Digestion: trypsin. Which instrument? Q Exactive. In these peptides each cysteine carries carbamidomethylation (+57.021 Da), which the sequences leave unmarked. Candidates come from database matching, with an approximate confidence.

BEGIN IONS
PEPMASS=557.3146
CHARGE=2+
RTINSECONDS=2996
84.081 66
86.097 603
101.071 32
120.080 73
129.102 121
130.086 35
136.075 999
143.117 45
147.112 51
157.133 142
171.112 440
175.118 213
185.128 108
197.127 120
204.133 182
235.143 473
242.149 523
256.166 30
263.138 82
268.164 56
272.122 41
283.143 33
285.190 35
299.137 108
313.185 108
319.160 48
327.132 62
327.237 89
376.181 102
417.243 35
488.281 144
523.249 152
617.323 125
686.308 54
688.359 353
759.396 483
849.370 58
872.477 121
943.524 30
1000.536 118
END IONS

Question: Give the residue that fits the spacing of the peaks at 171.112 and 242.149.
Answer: Gap: 71.037 | Match: alanine (A) | Residue mass: 71.037

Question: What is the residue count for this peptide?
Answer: The peptide has 11 residues.

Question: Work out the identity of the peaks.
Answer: 175.118: y1; 417.243: y3; 488.281: y4; 617.323: y5; 688.359: y6; 759.396: y7; 872.477: y8; 943.524: y9; 1000.536: y10; 171.112: b2; 242.149: b3; 143.117: a2; 157.133: internal AL-CO; 185.128: internal AL; 256.166: internal ALA; 272.122: internal AAE; 313.185: internal GALA; 86.097: imm L/I

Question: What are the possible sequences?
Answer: LGALAAEALER (0.99)
Probable co-eluting peptide: YVYYFGDGK/2 at m/z 556.26, with 147.112: y1; 204.133: y2; 263.138: b2; 319.160: y3; 376.181: y4; 523.249: y5; 686.308: y6; 849.370: y7